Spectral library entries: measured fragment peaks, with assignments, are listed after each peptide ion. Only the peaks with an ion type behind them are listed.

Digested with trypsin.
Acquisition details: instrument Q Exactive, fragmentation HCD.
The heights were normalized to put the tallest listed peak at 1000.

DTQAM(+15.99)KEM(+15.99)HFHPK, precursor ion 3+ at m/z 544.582
101.072 (Intensität 362) (Imm-Q)
101.108 (Intensität 39) (Imm-K)
110.072 (Intensität 325) (Imm-H)
129.103 (Intensität 350) (y1-H2O)
130.087 (Intensität 54) (y1-NH3)
147.113 (Intensität 189) (y1)
189.087 (Intensität 624) (a2)
199.072 (Intensität 249) (b2-H2O)
212.104 (Intensität 40) (internal TQ-H2O)
217.082 (Intensität 210) (b2)
226.155 (Intensität 260) (y2-H2O)
230.114 (Intensität 51) (internal TQ)
235.119 (Intensität 51) (internal HP)
244.166 (Intensität 1000) (y2)
327.130 (Intensität 97) (b3-H2O)
333.180 (Intensität 45) (y5^2)
363.215 (Intensität 41) (y3-H2O)
381.224 (Intensität 69) (y3)
416.178 (Intensität 40) (b4)
523.249 (Intensität 78) (precursor-CH4SO^3)
528.295 (Intensität 66) (y4)
535.264 (Intensität 65) (y8^2)
535.771 (Intensität 70) (y8^2 iso1)
576.788 (Intensität 68) (y9-CH4SO^2)
608.776 (Intensität 52) (y9^2)
612.306 (Intensität 224) (y10-CH4SO^2)
644.303 (Intensität 170) (y10^2)
665.350 (Intensität 61) (y5)
676.333 (Intensität 57) (y11-CH4SO^2)
699.823 (Intensität 99) (y11-NH3^2)
708.330 (Intensität 41) (y11^2)
708.829 (Intensität 50) (y11^2 iso1)
748.388 (Intensität 39) (y6-CH4SO)
812.380 (Intensität 47) (y6)
How sure: near certain, 99%